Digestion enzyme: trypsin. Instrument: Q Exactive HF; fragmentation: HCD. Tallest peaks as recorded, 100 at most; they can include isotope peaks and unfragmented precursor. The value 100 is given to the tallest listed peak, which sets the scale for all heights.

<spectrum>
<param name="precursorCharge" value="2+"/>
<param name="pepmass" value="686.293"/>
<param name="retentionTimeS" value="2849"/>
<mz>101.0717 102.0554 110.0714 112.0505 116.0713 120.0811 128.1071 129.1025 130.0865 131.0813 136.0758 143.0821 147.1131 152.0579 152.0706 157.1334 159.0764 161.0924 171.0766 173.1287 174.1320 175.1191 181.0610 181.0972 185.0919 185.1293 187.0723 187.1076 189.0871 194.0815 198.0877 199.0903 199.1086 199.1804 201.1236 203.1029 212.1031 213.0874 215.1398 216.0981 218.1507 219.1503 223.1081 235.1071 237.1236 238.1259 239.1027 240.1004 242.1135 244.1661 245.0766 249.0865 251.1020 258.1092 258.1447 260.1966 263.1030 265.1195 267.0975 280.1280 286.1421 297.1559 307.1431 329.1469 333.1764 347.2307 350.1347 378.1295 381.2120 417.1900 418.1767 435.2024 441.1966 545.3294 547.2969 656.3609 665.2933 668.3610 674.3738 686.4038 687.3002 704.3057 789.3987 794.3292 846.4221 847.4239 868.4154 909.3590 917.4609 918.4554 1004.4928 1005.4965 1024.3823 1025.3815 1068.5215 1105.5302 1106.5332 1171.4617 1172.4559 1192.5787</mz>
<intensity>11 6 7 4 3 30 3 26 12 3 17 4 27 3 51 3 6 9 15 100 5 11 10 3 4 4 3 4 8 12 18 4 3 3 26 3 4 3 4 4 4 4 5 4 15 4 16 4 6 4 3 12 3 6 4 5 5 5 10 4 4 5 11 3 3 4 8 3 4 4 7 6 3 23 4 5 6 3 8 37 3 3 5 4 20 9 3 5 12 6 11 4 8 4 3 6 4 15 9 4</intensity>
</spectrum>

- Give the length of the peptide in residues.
  It contains 11 residues.

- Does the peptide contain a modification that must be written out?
  Yes - carbamidomethylation on C10.

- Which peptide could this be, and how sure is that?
  TVFDDETEQC(+57.02)K, 0.99

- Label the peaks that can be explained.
  Imm-Q = 101.0717, Imm-E = 102.0554, Imm-F = 120.0811, y1-18 = 129.1025, y1-17 = 130.0865, y1 = 147.1131, a2 = 173.1287, a2 isotope = 174.1320, b2 = 201.1236, y2 = 307.1431, int(FDD) = 378.1295, y3-18 = 417.1900, y3-17 = 418.1767, y3 = 435.2024, y5 = 665.2933, y6 = 794.3292, y7 = 909.3590, y8 = 1024.3823, y8 isotope = 1025.3815, y9 = 1171.4617, y9 isotope = 1172.4559

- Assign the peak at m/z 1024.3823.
  The annotation at m/z 1024.3823 is y8, which stands for the last 8 residues (DDETEQCK), charge 1+.

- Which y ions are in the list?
  y1, y2, y3, y5, y6, y7, y8 and y9.